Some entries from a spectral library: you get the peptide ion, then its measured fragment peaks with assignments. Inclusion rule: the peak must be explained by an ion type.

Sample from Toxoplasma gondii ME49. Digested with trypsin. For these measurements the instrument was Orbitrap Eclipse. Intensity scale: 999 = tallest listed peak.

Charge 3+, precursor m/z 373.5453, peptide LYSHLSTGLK
[129.103,999] = y1-H2O
[86.096,727] = immonium L/I
[136.076,655] = immonium Y
[84.081,523] = immonium K-NH3
[147.113,479] = y1
[130.087,384] = y1-NH3
[618.386,361] = y6
[110.071,327] = immonium H
[505.301,250] = y5
[378.227,212] = y7(2+)
[201.124,186] = y4-NH3(2+)
[421.743,160] = y8(2+)
[388.164,141] = int. YSH
[338.185,131] = int. SHL
[418.266,97] = y4
[260.198,93] = y2
[755.448,91] = y7
[317.220,83] = y3
[370.153,81] = int. YSH-H2O
[249.161,76] = a2
Posterior probability: 0.99

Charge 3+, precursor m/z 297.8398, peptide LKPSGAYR
[84.081,999] = immonium K-NH3
[86.096,639] = immonium L/I
[650.327,457] = y6
[136.076,418] = immonium Y
[175.119,415] = y1
[553.274,404] = y5
[338.183,350] = y2
[321.157,185] = y2-NH3
[466.242,179] = y4
[158.092,129] = y1-NH3
[409.221,116] = y3
[157.097,89] = int. PS-CO
[242.114,79] = int. PSG
[224.103,73] = int. PSG-H2O
[185.093,64] = int. PS
[535.262,60] = y5-H2O
[633.305,56] = y6-NH3
[632.314,51] = y6-H2O
[313.152,48] = int. PSGA
[226.156,47] = int. KP
[207.113,46] = int. AY-CO
[216.099,40] = int. SGA
[167.082,39] = int. PS-H2O
[112.087,38] = immonium R-NH3
[325.667,28] = y6(2+)
[101.107,27] = immonium K
[392.194,23] = y3-NH3
[370.208,23] = int. KPSG
[235.109,21] = int. AY
[449.216,20] = y4-NH3
[476.213,19] = int. PSGAY
Posterior probability: 0.99

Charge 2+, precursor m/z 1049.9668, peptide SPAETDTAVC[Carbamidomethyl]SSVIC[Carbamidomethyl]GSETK
[1227.535,999] = y11
[681.287,807] = y6
[1326.605,657] = y12
[794.371,610] = y7
[1397.641,461] = y13
[256.128,427] = b3
[1067.505,394] = y10
[521.256,343] = y5
[385.171,334] = b4
[1498.690,323] = y14
[1714.764,305] = y16
[185.091,301] = b2
[1613.718,258] = y15
[298.139,240] = int. PAE
[980.469,239] = y9
[157.096,229] = a2
[601.245,190] = b6
[755.321,181] = b8-H2O
[514.214,172] = int. PAETD
[893.438,171] = y8
[773.331,165] = b8
[238.117,144] = b3-H2O
[248.159,130] = y2
[468.208,109] = b5-H2O
[486.220,107] = b5
[684.284,104] = b7-H2O
[399.187,103] = int. PAET
[169.096,100] = int. PA
[1209.530,97] = y11-H2O
[872.398,94] = b9
[357.176,89] = a4
[1843.809,86] = y17
[702.293,80] = b7
[359.192,72] = y3-H2O
[583.234,71] = b6-H2O
[464.234,71] = y4
[663.277,70] = y6-H2O
[1914.841,65] = y18
[854.389,64] = b9-H2O
[1696.743,53] = y16-H2O
[615.262,51] = int. PAETDT
[377.204,51] = y3
[1595.704,50] = y15-H2O
[367.162,48] = b4-H2O
[664.263,46] = y6-NH3
[1014.425,44] = b10-H2O
[997.448,43] = y19-H2O(2+)
[1480.673,43] = y14-H2O
[1308.593,43] = y12-H2O
Posterior probability: 0.99